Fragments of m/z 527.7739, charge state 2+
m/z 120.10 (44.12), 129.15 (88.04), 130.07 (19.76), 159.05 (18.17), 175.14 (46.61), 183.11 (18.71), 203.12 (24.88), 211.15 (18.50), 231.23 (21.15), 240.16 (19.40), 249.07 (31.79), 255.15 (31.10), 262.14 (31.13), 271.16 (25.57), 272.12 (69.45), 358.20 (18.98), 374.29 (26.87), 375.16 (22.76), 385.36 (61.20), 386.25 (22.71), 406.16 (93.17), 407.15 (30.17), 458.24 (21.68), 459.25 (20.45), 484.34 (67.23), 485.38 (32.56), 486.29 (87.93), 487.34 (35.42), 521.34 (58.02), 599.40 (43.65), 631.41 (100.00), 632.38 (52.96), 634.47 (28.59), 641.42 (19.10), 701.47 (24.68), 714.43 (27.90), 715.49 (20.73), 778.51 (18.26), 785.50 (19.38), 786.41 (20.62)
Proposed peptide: EFM[Oxidation]FVIPR 99%
Modified residues: oxidation on M3
Formula: C50H75N11O12S
Matched intensity: 43%
Cleavages seen: 6 of 7
Source protein: Uncharacterized protein (CHLRE_14g618860v5, A0A2K3CXU2)
Protein's organism: Chlamydomonas reinhardtii
Observed mass: 1053.533 Da
Residues whose order the peaks leave open: E1-F2
Interpreted peaks: immonium F = 120.10, y1 = 175.14, a2 = 249.07, y2 = 272.12, y3 = 385.36, y3 iso1 = 386.25, b3-18 = 406.16, b3-18 iso1 = 407.15, y4 = 484.34, y5 = 631.41, y5 iso1 = 632.38, y6 = 778.51

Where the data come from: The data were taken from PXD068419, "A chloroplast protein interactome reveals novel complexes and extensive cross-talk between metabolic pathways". The sample material stems from Chlamydomonas reinhardtii. Enzyme used for proteolysis: trypsin. Mass spectrometer used: Orbitrap Fusion Lumos. Fragment masses are of low resolution, good to about 0.5 m/z.